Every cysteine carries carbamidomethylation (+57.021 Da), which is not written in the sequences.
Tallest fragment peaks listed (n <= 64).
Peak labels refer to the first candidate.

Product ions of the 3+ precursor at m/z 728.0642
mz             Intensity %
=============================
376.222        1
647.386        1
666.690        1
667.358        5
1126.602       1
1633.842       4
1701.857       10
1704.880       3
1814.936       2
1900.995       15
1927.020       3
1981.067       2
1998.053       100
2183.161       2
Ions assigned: 1633.842 -> y14; 1704.880 -> y15 +A; 1900.995 -> y17 +PV; 1998.053 -> y18 +P; 666.690 -> y18^3+; 1981.067 -> y18-NH3
Candidate sequences:
* LAPPVAPGKPQLDLFSCMLK, probability 60%
* anything else, probability 40%

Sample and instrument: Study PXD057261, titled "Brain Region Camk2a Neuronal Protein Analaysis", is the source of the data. The sample was obtained from Mus musculus. The proteins had been digested by trypsin. Which instrument? timsTOF Pro.